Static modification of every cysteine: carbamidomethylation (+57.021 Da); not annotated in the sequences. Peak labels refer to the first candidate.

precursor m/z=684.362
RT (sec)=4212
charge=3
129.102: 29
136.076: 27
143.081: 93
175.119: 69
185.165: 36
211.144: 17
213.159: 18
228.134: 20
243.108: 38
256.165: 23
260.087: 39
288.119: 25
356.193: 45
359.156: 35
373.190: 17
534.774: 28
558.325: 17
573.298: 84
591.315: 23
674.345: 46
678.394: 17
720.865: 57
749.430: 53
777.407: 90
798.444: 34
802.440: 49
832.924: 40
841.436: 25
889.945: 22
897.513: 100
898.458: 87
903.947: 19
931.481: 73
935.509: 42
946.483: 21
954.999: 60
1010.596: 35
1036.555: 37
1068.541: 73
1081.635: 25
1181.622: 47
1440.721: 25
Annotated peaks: y1+ +R 175.119, y5+ 573.298, y6+ +T 674.345, y7+ +K 802.440, y8+ +E 931.481, y9+ +H 1068.541, y9++ 534.774, y10+ +L 1181.622, y10++ 591.315, y12+ +CV 1440.721, y12++ 720.865, y13++ +L 777.407, y14++ +Q 841.436, y15++ +N 898.458, y16++ +L 954.999, b1+ +(+43.01)-V 143.081, b2+ +L 256.165, y14-NH3++ 832.924, y15-NH3++ 889.945, y16-NH3++ 946.483, internal VL-CO 185.165, internal VL 213.159, internal LN 228.134, internal NQ 243.108, internal LNQ 356.193, internal LCV 373.190
Putative peptide: (+43.01)-VLNQLCVLHEKTPVSDR (confidence 99%)
Modified residues: carbamylation on the N-terminus
Molecular formula: C87H147N27O28S
Bond coverage: 12 of 16
Source protein: Albumin (ALB, P02768)
Organism: Homo sapiens
Observed mass: 2050.064 Da

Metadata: This one is from Homo sapiens. Sample details: clinical group: histologically normal; time: fetal; material: gut; extract: basic reversed-phase peptide fractionation; method: basic reversed-phase fractionation, LTQ Orbitrap Elite; fraction: 13. Fragmentation by HCD.